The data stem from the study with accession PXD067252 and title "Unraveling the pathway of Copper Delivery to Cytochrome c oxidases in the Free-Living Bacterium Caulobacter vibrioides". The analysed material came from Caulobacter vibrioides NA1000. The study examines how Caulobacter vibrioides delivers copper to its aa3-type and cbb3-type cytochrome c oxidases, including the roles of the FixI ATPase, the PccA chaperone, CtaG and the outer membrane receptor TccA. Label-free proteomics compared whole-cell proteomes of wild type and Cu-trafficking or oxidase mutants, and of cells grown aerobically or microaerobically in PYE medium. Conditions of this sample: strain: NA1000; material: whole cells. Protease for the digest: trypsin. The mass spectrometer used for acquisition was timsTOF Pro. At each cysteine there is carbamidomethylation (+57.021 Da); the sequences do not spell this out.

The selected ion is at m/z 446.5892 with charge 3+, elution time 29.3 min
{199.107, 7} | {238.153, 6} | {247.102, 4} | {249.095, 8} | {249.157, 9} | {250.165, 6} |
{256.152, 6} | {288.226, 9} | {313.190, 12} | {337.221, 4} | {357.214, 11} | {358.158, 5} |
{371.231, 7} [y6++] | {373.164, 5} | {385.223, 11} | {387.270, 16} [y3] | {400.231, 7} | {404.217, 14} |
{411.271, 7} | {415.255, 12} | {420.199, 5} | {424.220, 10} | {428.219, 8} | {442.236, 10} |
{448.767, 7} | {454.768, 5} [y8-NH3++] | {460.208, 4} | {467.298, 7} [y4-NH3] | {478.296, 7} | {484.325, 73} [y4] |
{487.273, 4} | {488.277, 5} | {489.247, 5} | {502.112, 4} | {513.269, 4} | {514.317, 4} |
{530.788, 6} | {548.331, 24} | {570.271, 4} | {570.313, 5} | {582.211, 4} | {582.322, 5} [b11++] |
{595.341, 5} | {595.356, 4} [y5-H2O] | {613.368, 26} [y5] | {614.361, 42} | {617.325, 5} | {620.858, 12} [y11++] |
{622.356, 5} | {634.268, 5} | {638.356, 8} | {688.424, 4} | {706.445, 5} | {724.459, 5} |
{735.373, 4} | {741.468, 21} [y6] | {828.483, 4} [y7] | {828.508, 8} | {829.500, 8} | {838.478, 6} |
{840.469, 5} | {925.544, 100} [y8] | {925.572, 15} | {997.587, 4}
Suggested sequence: PFPAPSKEPVIR (99%)
Mods: none; Error: -3.4 ppm; Bonds covered: 8 of 11; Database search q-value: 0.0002; Taxon: Caulobacter vibrioides; Neutral mass: 1336.746 Da; Peptide ends: one end was not made by the enzyme; Residues the ladder does not order: F2-A4, V10-I11